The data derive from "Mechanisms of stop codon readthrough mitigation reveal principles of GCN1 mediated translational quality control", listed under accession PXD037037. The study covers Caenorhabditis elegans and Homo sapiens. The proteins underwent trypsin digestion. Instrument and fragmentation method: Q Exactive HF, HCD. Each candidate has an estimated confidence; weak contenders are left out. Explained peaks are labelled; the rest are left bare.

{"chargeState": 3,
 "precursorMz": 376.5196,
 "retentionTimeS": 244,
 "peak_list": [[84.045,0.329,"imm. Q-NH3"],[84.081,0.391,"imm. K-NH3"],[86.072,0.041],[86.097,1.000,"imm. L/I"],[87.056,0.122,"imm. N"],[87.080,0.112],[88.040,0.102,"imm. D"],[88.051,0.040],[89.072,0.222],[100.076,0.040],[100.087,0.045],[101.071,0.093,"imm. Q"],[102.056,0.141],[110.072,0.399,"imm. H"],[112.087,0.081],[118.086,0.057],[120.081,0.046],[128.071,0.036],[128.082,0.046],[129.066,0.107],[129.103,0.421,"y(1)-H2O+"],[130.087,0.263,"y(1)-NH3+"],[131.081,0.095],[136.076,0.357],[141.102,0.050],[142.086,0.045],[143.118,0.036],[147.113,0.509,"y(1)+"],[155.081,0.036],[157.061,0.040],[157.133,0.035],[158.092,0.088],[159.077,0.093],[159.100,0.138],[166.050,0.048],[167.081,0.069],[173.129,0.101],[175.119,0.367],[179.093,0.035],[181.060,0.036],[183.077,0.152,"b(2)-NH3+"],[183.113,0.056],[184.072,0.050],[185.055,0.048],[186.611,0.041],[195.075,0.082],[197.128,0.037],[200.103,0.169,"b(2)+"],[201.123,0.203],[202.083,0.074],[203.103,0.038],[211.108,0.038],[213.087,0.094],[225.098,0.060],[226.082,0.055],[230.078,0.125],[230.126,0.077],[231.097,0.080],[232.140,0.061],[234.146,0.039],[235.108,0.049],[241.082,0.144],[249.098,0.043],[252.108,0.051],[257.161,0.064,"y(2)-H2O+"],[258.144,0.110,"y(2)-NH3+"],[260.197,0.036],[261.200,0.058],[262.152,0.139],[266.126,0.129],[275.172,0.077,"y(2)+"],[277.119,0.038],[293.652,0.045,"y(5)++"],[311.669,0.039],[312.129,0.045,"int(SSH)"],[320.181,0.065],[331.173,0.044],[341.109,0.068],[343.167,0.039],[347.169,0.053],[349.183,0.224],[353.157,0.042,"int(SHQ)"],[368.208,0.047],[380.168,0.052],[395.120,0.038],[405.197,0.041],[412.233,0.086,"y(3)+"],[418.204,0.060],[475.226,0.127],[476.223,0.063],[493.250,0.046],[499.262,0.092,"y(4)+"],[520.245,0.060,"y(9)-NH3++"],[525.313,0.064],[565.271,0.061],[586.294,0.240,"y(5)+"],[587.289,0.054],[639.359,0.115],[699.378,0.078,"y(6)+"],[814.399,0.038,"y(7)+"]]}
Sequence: AQNDLSSHQK, probability 99%
Modified residues: none
Mass error: +0.2 ppm
Explained intensity: 45%
Bond coverage: 8 of 9
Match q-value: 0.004
Protein match: Proteasome subunit alpha type-1 (pas-6, O44156)
Protein's organism: Caenorhabditis elegans
Observed mass: 1126.537 Da